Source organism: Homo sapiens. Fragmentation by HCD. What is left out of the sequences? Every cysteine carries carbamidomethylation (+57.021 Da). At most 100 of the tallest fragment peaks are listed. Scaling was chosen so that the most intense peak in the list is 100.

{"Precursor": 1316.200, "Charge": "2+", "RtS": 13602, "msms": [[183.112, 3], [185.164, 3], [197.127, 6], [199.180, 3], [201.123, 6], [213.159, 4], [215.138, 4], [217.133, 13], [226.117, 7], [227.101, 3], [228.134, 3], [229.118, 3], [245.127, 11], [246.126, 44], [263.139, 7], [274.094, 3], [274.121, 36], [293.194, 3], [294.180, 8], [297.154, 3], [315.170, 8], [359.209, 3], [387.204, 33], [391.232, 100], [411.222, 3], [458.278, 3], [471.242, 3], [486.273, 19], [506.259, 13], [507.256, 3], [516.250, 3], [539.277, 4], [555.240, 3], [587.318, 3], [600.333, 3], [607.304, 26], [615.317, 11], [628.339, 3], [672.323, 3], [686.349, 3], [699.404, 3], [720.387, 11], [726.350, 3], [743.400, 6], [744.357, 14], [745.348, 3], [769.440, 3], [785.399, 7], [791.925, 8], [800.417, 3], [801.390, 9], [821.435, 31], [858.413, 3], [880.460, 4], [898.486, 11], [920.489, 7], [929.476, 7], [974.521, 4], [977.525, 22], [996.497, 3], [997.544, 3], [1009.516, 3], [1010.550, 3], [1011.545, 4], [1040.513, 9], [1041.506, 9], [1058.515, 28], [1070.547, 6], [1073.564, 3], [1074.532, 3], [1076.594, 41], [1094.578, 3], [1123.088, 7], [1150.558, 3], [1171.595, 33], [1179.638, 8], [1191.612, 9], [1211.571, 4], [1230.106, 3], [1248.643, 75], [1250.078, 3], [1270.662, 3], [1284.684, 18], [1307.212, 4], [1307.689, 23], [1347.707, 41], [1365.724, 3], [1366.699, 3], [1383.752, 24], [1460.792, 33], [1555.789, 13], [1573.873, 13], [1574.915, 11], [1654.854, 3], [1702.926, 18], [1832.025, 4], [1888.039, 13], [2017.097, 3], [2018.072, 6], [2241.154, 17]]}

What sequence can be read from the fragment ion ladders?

A precursor at m/z 1316.200 with charge 2+ means a neutral mass of 2630.385 Da.

y ions read from the C-terminal end; the starting point is water plus a proton (19.018):
y2 294.180: +275.162 = a gap that could be F + K
y3 391.232: +97.052 = P
y4 506.259: +115.027 = D
y5 607.304: +101.045 = T
y6 720.387: +113.083 = L/I
y7 821.435: +101.048 = T
y(n) 977.525: +156.090 = a gap that could be R, or G + V
y(n) 1076.594: +99.069 = V
y(n) 1191.612: +115.018 = D
y(n) 1248.643: +57.031 = G
y(n) 1347.707: +99.064 = V
y(n) 1460.792: +113.085 = L/I
y(n) 1573.873: +113.081 = L/I
y(n) 1702.926: +129.053 = E
y(n) 1888.039: +185.113 = a gap that could be G + K
y(n) 2017.097: +129.058 = E
What remains between the final y ion and the whole peptide (MH+)? 614.30 = an unassigned stretch

b ladder from the N-terminus, baseline proton = 1.007:
b2 274.121: +273.114 = a gap that could be C(+57.02) + L/I, or S + W
b3 387.204: +113.083 = L/I
b4 486.273: +99.069 = V
b5 615.317: +129.044 = E
b6 744.357: +129.040 = E
b8 929.476: +185.119 = a gap that could be G + K
b9 1058.515: +129.039 = E
b10 1171.595: +113.080 = L/I
b11 1284.684: +113.089 = L/I
b12 1383.752: +99.068 = V
b14 1555.789: +172.037 = a gap that could be D + G
b15 1654.854: +99.065 = V
b(n) 2241.154: +586.300 = an unassigned stretch
Last b ion to MH+ minus water: 372.23 = an unassigned stretch

Partial sequence: {273.114}LVEE{185.119}ELLVGDV{156.090}TLTDP{275.162}. Read L as L or I.

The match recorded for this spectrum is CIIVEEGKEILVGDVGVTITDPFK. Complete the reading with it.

273.114: C[+57.0215]I, 273.115 by calculation
185.119: GK, 185.116 by calculation
156.090: GV, 156.090 by calculation
275.162: FK, 275.163 by calculation
Its calculated mass is 2630.388 Da, and the precursor gives 2630.385.

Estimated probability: 0.99
Peak assignments: y2 = 294.180; y3 = 391.232; y4 = 506.259; y5 = 607.304; y6 = 720.387; y7 = 821.435; y9 = 977.525; y10 = 1076.594; y11 = 1191.612; y12 = 1248.643; y13 = 1347.707; y14 = 1460.792; y15 = 1573.873; y16 = 1702.926; y18 = 1888.039; y19 = 2017.097; y20++ = 1073.564; y21++ = 1123.088; y22++ = 1179.638; b2 = 274.121; b3 = 387.204; b4 = 486.273; b5 = 615.317; b6 = 744.357; b8 = 929.476; b9 = 1058.515; b10 = 1171.595; b11 = 1284.684; b12 = 1383.752; b14 = 1555.789; b15 = 1654.854; b21 = 2241.154; b6-H2O = 726.350; b9-H2O = 1040.513; b12-H2O = 1365.724; a2 = 246.126; a3 = 359.209; a4 = 458.278; a5 = 587.318; precursor-NH3++ = 1307.689; int(VT-H2O) = 183.112; int(IV-CO) = 185.164; int(TI-H2O) = 197.127; int(VT) = 201.123; int(IV) = 213.159; int(TI) = 215.138; int(PF-CO) = 217.133; int(VE) = 229.118; int(PF) = 245.127; int(IVEE) = 471.242